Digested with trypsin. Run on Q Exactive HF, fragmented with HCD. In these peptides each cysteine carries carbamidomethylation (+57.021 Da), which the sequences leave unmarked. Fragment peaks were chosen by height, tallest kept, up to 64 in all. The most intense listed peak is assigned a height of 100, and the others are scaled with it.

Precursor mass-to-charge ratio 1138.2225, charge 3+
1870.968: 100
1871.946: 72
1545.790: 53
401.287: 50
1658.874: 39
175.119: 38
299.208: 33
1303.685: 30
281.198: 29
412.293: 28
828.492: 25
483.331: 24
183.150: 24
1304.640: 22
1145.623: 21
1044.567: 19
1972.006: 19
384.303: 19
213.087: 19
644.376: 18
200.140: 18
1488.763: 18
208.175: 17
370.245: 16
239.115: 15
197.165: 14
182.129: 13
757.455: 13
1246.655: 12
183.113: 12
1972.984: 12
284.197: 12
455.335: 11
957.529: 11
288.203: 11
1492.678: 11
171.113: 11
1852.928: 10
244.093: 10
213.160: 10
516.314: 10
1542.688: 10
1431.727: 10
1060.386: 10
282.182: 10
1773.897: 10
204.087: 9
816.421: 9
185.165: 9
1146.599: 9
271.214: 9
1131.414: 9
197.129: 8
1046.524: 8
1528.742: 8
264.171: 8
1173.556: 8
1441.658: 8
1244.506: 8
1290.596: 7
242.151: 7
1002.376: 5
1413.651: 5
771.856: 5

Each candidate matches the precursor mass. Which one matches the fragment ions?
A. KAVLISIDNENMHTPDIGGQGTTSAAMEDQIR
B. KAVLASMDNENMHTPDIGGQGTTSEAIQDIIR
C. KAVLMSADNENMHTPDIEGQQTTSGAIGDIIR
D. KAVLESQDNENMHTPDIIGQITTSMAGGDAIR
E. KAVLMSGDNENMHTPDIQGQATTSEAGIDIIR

B fits best.

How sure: very strong, 99%
Fragment ions: y18+ at 1870.97, y15+ at 1545.79, y3+ at 401.29, y16+ at 1658.87, y1+ at 175.12, b3+ at 299.21, y12+ at 1303.69, b3-H2O+ at 281.20, b4+ at 412.29, y7+ at 828.49, b5+ at 483.33, y10+ at 1145.62, y9+ at 1044.57, y19+ at 1972.01, internal PD at 213.09, y5+ at 644.38, b2+ at 200.14, y14+ at 1488.76, internal HT at 239.12, b2-H2O+ at 182.13, y6+ at 757.46, y11+ at 1246.66, b2-NH3+ at 183.11, internal AVL at 284.20, a5+ at 455.34, y8+ at 957.53, y2+ at 288.20, y28-NH3++ at 1492.68, internal AV at 171.11, y18-H2O+ at 1852.93, internal NE at 244.09, internal VL at 213.16, y4+ at 516.31, b14+ at 1542.69, y13+ at 1431.73, b3-NH3+ at 282.18, y17+ at 1773.90, b8+ at 816.42, internal VL-CO at 185.17, a3+ at 271.21, y20-NH3++ at 1046.52, y15-NH3+ at 1528.74, b11+ at 1173.56, b13+ at 1441.66, y24-NH3++ at 1290.60, internal IQ at 242.15, y26-NH3++ at 1413.65, b14++ at 771.86